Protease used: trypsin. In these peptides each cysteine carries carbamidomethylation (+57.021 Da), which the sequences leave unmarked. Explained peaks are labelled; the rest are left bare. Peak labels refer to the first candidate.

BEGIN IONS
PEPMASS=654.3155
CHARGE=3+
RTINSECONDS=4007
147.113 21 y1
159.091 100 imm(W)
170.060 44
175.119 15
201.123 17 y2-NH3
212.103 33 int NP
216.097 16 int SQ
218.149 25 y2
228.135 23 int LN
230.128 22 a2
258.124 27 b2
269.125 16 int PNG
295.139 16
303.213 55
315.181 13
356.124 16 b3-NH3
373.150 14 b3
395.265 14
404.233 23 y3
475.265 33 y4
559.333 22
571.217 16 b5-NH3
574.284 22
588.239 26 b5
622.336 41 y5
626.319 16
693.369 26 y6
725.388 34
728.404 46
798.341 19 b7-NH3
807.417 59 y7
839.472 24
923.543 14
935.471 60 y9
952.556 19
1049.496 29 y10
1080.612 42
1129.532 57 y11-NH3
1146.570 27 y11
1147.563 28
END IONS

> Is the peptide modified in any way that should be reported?
Yes - deamidation on N3.

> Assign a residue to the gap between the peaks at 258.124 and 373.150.
The two peaks differ by 115.026; this matches asparagine (N) with deamidation, residue mass 115.027.

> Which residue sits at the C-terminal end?
K, that is, lysine.

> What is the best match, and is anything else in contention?
1) WAN(+0.98)SQLNPNGANAFAWAK: very strong, 98%

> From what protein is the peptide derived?
Cellobiose dehydrogenase-like cytochrome domain-containing protein (SMACR_06841, A0A8S8ZHS2), residues 172 to 189.